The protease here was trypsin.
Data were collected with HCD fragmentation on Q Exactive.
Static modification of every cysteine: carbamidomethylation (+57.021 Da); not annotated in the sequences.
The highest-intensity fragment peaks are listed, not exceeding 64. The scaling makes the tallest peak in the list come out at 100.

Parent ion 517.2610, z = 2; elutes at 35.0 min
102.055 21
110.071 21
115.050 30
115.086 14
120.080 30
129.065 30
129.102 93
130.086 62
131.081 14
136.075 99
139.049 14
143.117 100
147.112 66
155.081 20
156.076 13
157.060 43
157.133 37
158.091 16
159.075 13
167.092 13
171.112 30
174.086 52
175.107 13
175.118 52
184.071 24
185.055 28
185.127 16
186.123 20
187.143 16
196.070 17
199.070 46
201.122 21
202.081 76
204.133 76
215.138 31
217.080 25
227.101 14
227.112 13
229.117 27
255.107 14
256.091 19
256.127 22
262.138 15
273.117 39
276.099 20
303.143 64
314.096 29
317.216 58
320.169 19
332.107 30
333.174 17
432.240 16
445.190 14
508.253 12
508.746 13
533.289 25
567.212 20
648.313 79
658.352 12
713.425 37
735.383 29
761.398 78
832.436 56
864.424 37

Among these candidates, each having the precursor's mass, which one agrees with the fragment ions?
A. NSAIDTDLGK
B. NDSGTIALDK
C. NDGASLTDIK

It is A, NSAIDTDLGK.

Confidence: 99%
Peak annotations: y1 at 147.11, y2 at 204.13, y3 at 317.22, y4 at 432.24, y5 at 533.29, y6 at 648.31, y7 at 761.40, y8 at 832.44, b2 at 202.08, b3 at 273.12, y1-H2O at 129.10, y1-NH3 at 130.09, y2-H2O at 186.12, b2-H2O at 184.07, b2-NH3 at 185.06, b3-H2O at 255.11, b3-NH3 at 256.09, a2 at 174.09, precursor-H2O++ at 508.25, precursor-NH3++ at 508.75, int. DTD-H2O at 314.10, int. DTD at 332.11, int. IDTD at 445.19